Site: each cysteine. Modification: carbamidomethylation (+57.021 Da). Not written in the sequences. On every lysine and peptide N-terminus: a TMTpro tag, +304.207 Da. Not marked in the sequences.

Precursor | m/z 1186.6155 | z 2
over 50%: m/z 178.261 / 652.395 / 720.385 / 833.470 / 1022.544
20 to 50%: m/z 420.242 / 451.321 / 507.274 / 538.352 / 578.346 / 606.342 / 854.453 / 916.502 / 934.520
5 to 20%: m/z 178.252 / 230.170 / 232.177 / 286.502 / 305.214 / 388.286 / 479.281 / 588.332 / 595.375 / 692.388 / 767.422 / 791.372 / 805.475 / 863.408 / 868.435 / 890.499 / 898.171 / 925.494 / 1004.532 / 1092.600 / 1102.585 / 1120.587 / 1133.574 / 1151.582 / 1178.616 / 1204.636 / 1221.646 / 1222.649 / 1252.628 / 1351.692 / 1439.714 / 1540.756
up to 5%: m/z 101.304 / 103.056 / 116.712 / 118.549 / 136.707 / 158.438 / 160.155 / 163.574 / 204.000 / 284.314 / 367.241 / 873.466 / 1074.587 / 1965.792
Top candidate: DSVNLTWTEPASDGGSK, confident, 99%
PTMs: only the fixed ones | Calculated mass: 2371.2153 Da | Share of listed intensity explained: 76% | Species: Mus musculus
Annotated peaks:
1022.544	y8
720.385	b4
652.395	y4
833.470	b5
420.242	b1
606.342	b3
507.274	b2
934.520	b6
916.502	b6-H2O
451.321	y1
578.346	a3
854.453	y6
538.352	y2
1252.628	y10
805.475	a5
305.214	intact tag
767.422	y5
595.375	y3
1151.582	y9
1092.600	a7
1120.587	b7
1102.585	b7-H2O
925.494	y7
1222.649	b8 isotope
1133.574	y9-H2O
1221.646	b8
1004.532	y8-H2O
479.281	a2
692.388	a4
588.332	b3-H2O

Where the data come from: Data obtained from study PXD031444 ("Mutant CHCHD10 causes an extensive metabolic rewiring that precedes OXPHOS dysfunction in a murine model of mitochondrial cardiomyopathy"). The sample was obtained from Mus musculus. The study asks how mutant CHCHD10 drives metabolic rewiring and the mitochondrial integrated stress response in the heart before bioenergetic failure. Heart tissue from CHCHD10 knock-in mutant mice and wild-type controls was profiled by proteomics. Conditions of this sample: material: heart. Enzymatic digestion was performed using trypsin. Fragment spectra were generated by HCD and measured on Orbitrap Fusion Lumos.